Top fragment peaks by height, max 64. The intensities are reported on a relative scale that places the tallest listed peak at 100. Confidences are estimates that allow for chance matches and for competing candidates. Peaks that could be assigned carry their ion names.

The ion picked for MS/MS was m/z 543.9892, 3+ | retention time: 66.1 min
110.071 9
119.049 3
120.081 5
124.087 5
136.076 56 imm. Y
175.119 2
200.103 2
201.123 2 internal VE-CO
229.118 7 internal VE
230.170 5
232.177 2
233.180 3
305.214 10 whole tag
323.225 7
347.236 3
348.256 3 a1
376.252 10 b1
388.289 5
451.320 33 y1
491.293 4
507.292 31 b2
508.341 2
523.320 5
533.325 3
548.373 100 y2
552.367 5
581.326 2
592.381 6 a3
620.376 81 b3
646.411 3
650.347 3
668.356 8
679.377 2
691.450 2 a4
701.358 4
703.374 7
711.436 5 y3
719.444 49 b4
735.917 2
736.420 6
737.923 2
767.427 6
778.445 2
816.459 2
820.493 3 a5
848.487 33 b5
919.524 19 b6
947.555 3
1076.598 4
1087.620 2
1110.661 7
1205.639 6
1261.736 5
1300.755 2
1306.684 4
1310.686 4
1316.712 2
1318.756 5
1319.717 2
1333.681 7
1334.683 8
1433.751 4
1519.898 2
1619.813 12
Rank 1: (tmtpro)-AMIVEAYPK(tmtpro)
Confidence in the match: near certain
Alternative assignments: none close
Formula: C63[13C]14H126N12[15N]4O19S
Matched intensity: 69%
Bonds covered: 8 of 8
Protein's organism: Rattus norvegicus

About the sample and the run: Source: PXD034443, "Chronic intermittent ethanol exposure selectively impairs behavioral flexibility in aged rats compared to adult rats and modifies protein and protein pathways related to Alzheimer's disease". Source species: Rattus norvegicus. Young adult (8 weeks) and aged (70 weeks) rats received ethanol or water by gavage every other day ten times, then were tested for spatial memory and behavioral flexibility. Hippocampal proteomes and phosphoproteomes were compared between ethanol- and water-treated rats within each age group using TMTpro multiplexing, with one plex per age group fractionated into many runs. Conditions of this sample: material: hippocampus; time: aged (70 weeks old at start); tmt mix: ethanol gavage and water gavage rats; fraction: 10. Enzyme: trypsin. For these measurements the instrument was Q Exactive HF.